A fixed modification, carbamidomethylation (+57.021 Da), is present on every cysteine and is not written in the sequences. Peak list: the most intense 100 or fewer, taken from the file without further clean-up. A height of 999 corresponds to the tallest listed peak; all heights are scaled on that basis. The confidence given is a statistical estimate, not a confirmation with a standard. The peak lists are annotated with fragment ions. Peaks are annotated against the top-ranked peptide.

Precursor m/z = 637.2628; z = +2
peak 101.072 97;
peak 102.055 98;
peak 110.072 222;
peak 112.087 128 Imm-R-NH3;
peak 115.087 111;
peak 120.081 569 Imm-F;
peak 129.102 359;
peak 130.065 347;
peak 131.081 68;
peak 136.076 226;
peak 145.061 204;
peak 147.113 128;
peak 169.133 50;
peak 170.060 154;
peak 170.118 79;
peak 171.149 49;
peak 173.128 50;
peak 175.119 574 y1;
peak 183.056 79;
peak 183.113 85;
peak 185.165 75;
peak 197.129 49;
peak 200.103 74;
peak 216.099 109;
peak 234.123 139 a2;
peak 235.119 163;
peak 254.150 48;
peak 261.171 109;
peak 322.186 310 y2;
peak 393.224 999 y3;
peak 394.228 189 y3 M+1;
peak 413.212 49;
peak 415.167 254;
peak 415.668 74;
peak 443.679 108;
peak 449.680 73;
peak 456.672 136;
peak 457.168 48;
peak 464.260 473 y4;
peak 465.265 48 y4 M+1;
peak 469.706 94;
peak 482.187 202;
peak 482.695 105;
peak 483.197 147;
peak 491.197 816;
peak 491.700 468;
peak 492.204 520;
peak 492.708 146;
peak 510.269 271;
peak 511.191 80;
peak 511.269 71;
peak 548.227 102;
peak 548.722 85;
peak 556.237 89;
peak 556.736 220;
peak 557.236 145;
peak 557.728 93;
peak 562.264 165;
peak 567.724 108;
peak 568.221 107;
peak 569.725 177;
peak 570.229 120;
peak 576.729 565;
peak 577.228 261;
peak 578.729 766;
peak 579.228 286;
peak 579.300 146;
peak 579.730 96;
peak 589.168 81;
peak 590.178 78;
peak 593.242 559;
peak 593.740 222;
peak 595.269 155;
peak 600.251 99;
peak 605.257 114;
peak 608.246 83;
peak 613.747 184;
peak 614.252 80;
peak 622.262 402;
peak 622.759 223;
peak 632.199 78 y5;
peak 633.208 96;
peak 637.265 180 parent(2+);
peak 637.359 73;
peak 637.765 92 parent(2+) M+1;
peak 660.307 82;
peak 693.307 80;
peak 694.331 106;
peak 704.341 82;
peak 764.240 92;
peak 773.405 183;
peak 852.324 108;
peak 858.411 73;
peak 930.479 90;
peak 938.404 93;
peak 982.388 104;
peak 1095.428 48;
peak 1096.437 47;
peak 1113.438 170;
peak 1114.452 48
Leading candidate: NFPSPVDAAFR plus an iron(III) ion in place of three protons (+52.911 Da), site not determined, 90%
From protein: Hemopexin (HPX, P02790) | Organism: Homo sapiens

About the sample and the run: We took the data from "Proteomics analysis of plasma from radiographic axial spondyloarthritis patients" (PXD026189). The sample was prepared from Homo sapiens. Experimental condition: material: depleted plasma; time: baseline; treatment: none (pre-treatment); clinical group: axial spondyloarthritis, responder. Protease: trypsin. The peptides were measured on Q Exactive HF.